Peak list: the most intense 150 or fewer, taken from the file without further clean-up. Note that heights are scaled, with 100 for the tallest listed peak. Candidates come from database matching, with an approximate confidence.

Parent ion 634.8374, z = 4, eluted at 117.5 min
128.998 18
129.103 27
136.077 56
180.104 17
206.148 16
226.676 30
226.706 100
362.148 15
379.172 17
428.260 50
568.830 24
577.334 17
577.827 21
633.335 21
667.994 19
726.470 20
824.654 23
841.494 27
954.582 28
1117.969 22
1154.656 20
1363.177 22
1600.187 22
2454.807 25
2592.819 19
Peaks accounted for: 428.260 y4; 726.470 y7; 841.494 y8; 954.582 y9; 577.334 y11^2+; 568.830 y11-17^2+; 136.077 imm(Y)
Peptide matches: {"KLVQTTYEC[Carbamidomethyl]LM[Oxidation]QAIDAVKPGVR": "uncertain"}

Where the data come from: Sample from Homo sapiens. The sample: strain: HEK293T; material: nuclear extract; extract: pull-down with biotinylated G4-containing core promoter DNA; treatment: TMPyP4; dose: 20 µM. The protein sample was treated with trypsin for digestion. Mass spectrometer Orbitrap Exploris 480, fragmentation HCD.